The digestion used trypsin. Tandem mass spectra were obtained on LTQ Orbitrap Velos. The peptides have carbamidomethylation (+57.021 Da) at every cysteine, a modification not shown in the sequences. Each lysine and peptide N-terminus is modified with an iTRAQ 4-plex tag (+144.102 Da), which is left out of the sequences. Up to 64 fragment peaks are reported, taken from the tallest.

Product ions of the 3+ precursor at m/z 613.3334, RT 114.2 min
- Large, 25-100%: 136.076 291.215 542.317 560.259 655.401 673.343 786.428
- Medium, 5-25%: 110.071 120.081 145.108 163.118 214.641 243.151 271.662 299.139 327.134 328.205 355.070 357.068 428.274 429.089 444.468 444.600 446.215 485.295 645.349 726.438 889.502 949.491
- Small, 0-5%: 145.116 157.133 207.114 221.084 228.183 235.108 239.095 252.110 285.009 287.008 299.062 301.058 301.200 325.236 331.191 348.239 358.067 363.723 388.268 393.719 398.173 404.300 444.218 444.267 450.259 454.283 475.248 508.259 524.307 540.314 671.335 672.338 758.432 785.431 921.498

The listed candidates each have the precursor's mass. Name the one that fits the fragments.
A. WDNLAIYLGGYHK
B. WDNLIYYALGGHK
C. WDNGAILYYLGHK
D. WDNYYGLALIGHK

B fits best. How many b and y ions match? 7 for A, 18 for B, 8 for C and 8 for D.

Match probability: 0.99
Marked peaks: 291.215: y1, 428.274: y2, 214.641: y2(2+), 485.295: y3, 243.151: y3(2+), 542.317: y4, 271.662: y4(2+), 655.401: y5, 328.205: y5(2+), 726.438: y6, 363.723: y6(2+), 889.502: y7, 331.191: b1, 446.215: b2, 560.259: b3, 673.343: b4, 786.428: b5, 949.491: b6, 524.307: y4-H2O, 645.349: a4, 758.432: a5, 921.498: a6, 207.114: int(YA-CO), 235.108: int(YA), 252.110: int(GGH), 299.139: int(YY-CO), 327.134: int(YY), 398.173: int(YYA), 110.071: imm. H, 136.076: imm. Y, 145.108: whole tag